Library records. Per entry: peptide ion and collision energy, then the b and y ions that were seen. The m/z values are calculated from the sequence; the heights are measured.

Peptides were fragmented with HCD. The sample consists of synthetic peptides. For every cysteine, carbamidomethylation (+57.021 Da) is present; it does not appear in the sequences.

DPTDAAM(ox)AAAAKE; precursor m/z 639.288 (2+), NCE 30
<peaks>
213.087,699 = b2
276.155,789 = y2
314.135,819 = b3
347.193,500 = y3
418.230,629 = y4
429.162,579 = b4
489.267,519 = y5
500.199,549 = b5
560.304,490 = y6
571.236,400 = b6
581.774,569 = y12^2+
707.339,519 = y7
718.271,170 = b7
778.376,919 = y8
789.308,180 = b8
849.413,789 = y9
860.345,340 = b9
931.383,180 = b10
964.440,999 = y10
1065.488,639 = y11
</peaks>

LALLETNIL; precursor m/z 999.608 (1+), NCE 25
<peaks>
298.213,90 = b3
411.297,60 = b4
460.277,40 = y4
540.339,180 = b5
589.319,60 = y5
641.387,130 = b6
702.403,60 = y6
755.430,509 = b7
815.487,50 = y7
868.514,999 = b8
</peaks>

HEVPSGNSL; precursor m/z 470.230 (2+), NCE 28
<peaks>
110.071,160 = immonium H
132.102,340 = y1
219.134,609 = y2
232.119,20 = b4^2+
267.109,430 = b2
275.635,20 = b5^2+
361.167,60 = b7^2+
366.177,999 = b3
390.198,10 = y4
404.683,330 = b8^2+
463.230,30 = b4
550.262,370 = b5
574.283,90 = y6
607.283,579 = b6
721.326,849 = b7
808.358,350 = b8
</peaks>

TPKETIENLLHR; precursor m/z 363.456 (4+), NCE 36
<peaks>
156.593,90 = y2^2+
175.119,869 = y1
199.108,60 = b2
213.135,40 = y3^2+
269.677,20 = y4^2+
312.178,999 = y2
326.698,20 = y5^2+
327.203,60 = b3
391.219,10 = y6^2+
425.262,839 = y3
456.245,140 = b4
538.346,310 = y4
557.293,130 = b5
652.389,320 = y5
670.377,10 = b6
781.432,240 = y6
894.516,20 = y7
995.563,20 = y8
</peaks>

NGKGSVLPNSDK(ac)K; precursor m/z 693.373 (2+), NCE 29
<peaks>
147.113,120 = y1
300.167,140 = b3
317.218,320 = y2
444.220,50 = b5
519.277,50 = y4
543.289,200 = b6
607.841,300 = y11^2+
633.320,40 = y5
636.351,120 = y12^2+
656.373,340 = b7
730.373,999 = y6
843.457,430 = y7
942.525,180 = y8
1029.557,190 = y9
1069.527,200 = b11
1086.579,839 = y10
</peaks>

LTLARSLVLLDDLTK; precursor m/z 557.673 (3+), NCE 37
<peaks>
147.113,440 = y1
215.139,529 = b2
248.160,979 = y2
321.700,40 = b6^2+
328.223,10 = b3
352.695,10 = y6^2+
361.245,400 = y3
427.777,50 = b8^2+
476.271,420 = y4
555.361,90 = b5
591.298,659 = y5
636.880,40 = y11^2+
642.393,370 = b6
655.888,30 = b12^2+
672.398,270 = y12^2+
704.383,819 = y6
728.940,999 = y13^2+
755.477,639 = b7
779.464,699 = y14^2+
817.467,609 = y7
854.546,879 = b8
916.535,140 = y8
967.630,230 = b9
1029.619,20 = y9
1116.651,40 = y10
1310.768,140 = b12
</peaks>

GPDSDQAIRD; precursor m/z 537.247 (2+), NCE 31
<peaks>
155.081,579 = b2
270.108,819 = b3
290.146,699 = y2
357.140,220 = b4
403.230,360 = y3
470.728,170 = b9^2+
472.167,220 = b5
474.267,699 = y4
508.736,899 = y9^2+
600.226,50 = b6
602.326,699 = y5
717.353,569 = y6
784.347,50 = b8
804.385,859 = y7
919.412,999 = y8
</peaks>

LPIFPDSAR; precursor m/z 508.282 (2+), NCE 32
<peaks>
175.119,40 = y1
211.144,649 = b2
273.138,80 = y5^2+
324.228,90 = b3
333.188,200 = y3
346.672,90 = y6^2+
448.215,50 = y4
451.740,450 = y8^2+
471.297,60 = b4
545.268,949 = y5
692.336,999 = y6
805.420,519 = y7
902.473,170 = y8
</peaks>

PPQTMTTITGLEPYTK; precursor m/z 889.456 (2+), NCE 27
<peaks>
147.113,130 = y1
248.160,240 = y2
323.171,40 = b3
424.219,90 = b4
508.277,999 = y4
555.260,110 = b5
637.319,90 = y5
656.307,50 = b6
757.355,40 = b7
792.403,30 = y14^2+
807.425,100 = y7
840.929,519 = y15^2+
870.439,190 = b8
908.472,210 = y8
971.487,50 = b9
1021.556,100 = y9
1028.508,90 = b10
1122.604,90 = y10
1141.592,130 = b11
1223.652,190 = y11
1270.635,609 = b12
1354.692,130 = y12
1455.740,160 = y13
1530.751,40 = b14
</peaks>

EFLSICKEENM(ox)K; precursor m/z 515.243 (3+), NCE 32
<peaks>
147.113,200 = y1
277.118,100 = b2
294.148,60 = y2
397.689,70 = y6^2+
408.191,80 = y3
477.705,679 = y7^2+
534.247,370 = y8^2+
537.234,130 = y4
568.768,80 = b9^2+
577.763,999 = y9^2+
625.790,50 = b10^2+
634.305,290 = y10^2+
666.276,170 = y5
707.839,30 = y11^2+
750.349,10 = b6
794.371,160 = y6
954.402,200 = y7
1067.486,10 = y8
</peaks>